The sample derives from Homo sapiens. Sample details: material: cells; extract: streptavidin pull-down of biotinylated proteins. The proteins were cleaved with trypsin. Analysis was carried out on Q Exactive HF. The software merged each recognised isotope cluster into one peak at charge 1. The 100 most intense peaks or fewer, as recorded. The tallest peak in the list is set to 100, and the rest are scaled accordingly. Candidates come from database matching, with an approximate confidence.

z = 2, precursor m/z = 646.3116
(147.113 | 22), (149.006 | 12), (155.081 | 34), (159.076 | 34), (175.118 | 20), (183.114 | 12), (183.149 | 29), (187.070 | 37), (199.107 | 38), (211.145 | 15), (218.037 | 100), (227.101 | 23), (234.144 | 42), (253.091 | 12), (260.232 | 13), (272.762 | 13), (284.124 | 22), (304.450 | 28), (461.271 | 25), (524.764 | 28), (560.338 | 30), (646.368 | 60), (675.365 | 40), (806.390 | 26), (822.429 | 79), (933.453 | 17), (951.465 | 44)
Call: GEGPEFDVNLSK
Confidence: near certain
Mass error: -0.4 ppm; Matched intensity: 60%; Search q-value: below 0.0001; Source protein: Neuroblast differentiation-associated protein AHNAK (AHNAK, Q09666); Taxon: Homo sapiens; Measured neutral mass: 1290.609 Da
Fragment assignments: y1 = 147.113; int GP = 155.081; a2 = 159.076; b2 = 187.070; int PE-CO = 199.107; int PE = 227.101; y2 = 234.144; int EGP = 284.124; y4 = 461.271; y9++ = 524.764; y5 = 560.338; y6 = 675.365; y7 = 822.429; y8-H2O = 933.453; y8 = 951.465